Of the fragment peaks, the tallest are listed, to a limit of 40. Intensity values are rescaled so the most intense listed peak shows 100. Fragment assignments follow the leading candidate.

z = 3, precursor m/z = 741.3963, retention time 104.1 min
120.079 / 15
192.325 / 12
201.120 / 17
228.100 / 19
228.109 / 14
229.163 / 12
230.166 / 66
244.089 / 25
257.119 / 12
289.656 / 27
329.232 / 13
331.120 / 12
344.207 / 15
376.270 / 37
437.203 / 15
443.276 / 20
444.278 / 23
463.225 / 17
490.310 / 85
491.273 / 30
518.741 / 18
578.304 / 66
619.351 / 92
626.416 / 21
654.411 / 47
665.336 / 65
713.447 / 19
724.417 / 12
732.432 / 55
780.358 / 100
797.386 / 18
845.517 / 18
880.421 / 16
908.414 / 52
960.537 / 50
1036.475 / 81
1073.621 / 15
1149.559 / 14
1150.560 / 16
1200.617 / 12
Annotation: 376.270 y1 +K[+229.1629]; 490.310 y2 +N; 619.351 y3 +E; 732.432 y4 +L; 845.517 y5 +L; 960.537 y6 +D; 1073.621 y7 +I; 344.207 b1 +[+229.1629]-N; 491.273 b2 +F; 578.304 b3 +S; 665.336 b4 +S; 780.358 b5 +D; 908.414 b6 +Q; 1036.475 b7 +Q; 1149.559 b8 +L; 880.421 a6; 244.089 internal-DQ; 257.119 internal-QQ; 331.120 internal-SDQ; 120.079 immonium F; 230.166 intact tag; 1150.560 b8 iso1
Top candidate: [+229.1629]-NFSSDQQLIDLLENK[+229.1629]
Confidence: high
Elemental formula: C92[13C]8H162N22[15N]2O32 | Precursor mass error: -14.6 ppm | Backbone bonds with an ion: 14 of 14 | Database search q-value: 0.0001 | From protein: Chromodomain-helicase-DNA-binding protein 6 (Chd6, A3KFM7) | Order taken from the database: none

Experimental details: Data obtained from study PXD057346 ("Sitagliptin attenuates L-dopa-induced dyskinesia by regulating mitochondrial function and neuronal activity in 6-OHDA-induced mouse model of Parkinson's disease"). Biological source: Mus musculus. Sample details: run type: fraction series; material: striatum; mixed conditions: vehicle + L-dopa and sitagliptin + L-dopa; fraction: fraction 01. Protein digestion was performed with trypsin. The measurements used Orbitrap Exploris 240 as the mass spectrometer and HCD for fragmentation.